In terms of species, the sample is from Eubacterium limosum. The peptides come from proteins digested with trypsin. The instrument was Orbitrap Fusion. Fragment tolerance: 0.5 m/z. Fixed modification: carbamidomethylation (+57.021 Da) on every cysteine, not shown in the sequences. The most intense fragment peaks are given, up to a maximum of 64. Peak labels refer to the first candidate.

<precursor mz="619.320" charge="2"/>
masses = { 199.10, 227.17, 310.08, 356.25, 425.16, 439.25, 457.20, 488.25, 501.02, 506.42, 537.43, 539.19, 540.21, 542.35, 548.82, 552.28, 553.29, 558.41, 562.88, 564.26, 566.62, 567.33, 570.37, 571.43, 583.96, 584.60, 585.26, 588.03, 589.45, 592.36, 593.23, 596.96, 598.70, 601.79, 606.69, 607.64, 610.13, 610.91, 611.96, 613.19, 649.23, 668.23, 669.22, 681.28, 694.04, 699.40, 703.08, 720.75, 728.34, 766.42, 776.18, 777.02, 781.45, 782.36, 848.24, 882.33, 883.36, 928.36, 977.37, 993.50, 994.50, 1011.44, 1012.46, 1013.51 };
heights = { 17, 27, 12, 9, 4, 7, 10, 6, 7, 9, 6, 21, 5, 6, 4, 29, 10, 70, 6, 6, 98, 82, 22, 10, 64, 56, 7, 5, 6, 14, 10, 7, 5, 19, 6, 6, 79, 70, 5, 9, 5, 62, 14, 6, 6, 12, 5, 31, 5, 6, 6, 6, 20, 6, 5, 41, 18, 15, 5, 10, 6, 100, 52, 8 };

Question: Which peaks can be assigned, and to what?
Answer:
a(2) 199.10
b(2) 227.17
y(2) 310.08
b(3) 356.25
y(3) 425.16
b(4)-H2O 439.25
b(4) 457.20
y(8) 2+ 506.42
y(4) 539.19
y(4) isotope 540.21
a(5) 542.35
b(5)-H2O 552.28
b(5)-H2O isotope 553.29
y(9) 2+ 562.88
b(5) 570.37
b(5) isotope 571.43
precursor-H2O 2+ 610.13
y(5) 668.23
y(5) isotope 669.22
b(6)-H2O 681.28
b(6) 699.40
y(6) 781.45
y(6) isotope 782.36
y(7) 882.33
y(7) isotope 883.36
b(8) 928.36
y(8)-H2O 993.50
y(8)-H2O isotope 994.50
y(8) 1011.44
y(8) isotope 1012.46

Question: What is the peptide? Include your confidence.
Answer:
1. ILETLENDYK (prob. 99%)

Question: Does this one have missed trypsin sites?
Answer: The peptide contains none.

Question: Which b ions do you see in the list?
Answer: b2, b3, b4, b5, b6 and b8.

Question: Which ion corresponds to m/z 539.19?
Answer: m/z 539.19: y(4), the last 4 residues (NDYK), charge 1+.